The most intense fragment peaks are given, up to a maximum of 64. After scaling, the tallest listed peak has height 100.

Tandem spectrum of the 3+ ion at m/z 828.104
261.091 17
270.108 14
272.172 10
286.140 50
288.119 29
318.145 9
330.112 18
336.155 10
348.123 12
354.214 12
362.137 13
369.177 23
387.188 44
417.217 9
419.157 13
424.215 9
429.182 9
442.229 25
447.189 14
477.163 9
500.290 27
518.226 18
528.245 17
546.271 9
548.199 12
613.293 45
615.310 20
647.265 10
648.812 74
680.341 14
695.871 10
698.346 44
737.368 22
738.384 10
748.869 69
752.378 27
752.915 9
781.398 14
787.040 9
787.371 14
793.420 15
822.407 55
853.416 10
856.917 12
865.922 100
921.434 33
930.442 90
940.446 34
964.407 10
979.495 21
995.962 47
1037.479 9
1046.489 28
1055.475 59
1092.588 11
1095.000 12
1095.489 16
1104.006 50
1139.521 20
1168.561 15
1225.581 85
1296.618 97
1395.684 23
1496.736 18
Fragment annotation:
- y2, 272.172
- y7, 737.368
- y9, 979.495
- y10, 1092.588
- y15^2, 781.398
- b7, 680.341
- b8, 793.420
- b14^2, 695.871
Leading candidate: AASEAHLLKPGTDVLLEGEAHAPR
Match confidence: good
Other possibilities: nothing close
Mods: none
Calculated monoisotopic mass: 2481.2976 Da
Share of listed intensity explained: 7%
Bond coverage: 7 of 23
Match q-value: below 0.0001
Organism: Myxococcus xanthus
Precursor neutral mass: 2481.290 Da

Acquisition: Sample organism: Myxococcus xanthus. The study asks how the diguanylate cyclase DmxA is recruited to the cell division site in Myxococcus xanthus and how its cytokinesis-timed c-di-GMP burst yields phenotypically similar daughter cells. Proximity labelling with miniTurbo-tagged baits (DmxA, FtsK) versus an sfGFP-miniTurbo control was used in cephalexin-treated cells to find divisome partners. Recorded for this sample: material: cells; treatment: biotin 100 µM and cephalexin 35 µg/ml; time: 4 h; medium: 1% CTT liquid medium; extract: streptavidin enrichment of biotinylated proteins, on-bead tryptic digest. The proteins underwent trypsin digestion. MS instrument: Orbitrap Exploris 480 | fragmentation: HCD.